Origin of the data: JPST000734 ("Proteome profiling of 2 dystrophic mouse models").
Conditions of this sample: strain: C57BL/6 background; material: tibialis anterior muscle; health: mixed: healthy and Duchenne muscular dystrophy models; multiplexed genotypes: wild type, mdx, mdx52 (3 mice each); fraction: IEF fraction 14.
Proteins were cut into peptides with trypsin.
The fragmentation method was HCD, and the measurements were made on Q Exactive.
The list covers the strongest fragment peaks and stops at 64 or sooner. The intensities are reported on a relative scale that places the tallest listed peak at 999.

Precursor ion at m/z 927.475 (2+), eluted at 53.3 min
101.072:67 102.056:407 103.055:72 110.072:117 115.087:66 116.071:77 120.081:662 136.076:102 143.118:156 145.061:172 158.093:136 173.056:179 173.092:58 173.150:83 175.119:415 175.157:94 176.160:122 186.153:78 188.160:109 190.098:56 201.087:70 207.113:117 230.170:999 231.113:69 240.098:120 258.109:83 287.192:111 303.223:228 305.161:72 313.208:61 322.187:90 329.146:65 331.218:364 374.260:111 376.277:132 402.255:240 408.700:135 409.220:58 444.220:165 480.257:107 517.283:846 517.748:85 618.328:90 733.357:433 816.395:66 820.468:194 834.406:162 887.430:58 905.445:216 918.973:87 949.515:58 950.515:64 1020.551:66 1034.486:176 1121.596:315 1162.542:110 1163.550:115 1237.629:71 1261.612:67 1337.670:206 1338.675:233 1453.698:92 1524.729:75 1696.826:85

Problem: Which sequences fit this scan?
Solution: [TMT6plex]-TADTDTAEQVIASFR, probability 0.99

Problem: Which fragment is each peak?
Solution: 101.072 (imm Q); 102.056 (imm E); 120.081 (imm F); 158.093 (y1-NH3); 173.092 (internal TA); 175.119 (y1); 201.087 (internal AE); 230.170 (tag ion); 240.098 (internal EQ-H2O); 258.109 (internal EQ); 303.223 (a1); 305.161 (y2-NH3); 322.187 (y2); 329.146 (internal AEQ); 331.218 (b1); 374.260 (a2); 402.255 (b2); 409.220 (y3); 480.257 (y4); 517.283 (b3); 618.328 (b4); 733.357 (b5); 816.395 (b6-H2O); 820.468 (y7); 834.406 (b6); 887.430 (b7-H2O); 905.445 (b7); 949.515 (y8); 950.515 (y8 iso1); 1020.551 (y9); 1034.486 (b8); 1121.596 (y10); 1162.542 (b9); 1163.550 (b9 iso1); 1261.612 (b10); 1337.670 (y12); 1338.675 (y12 iso1)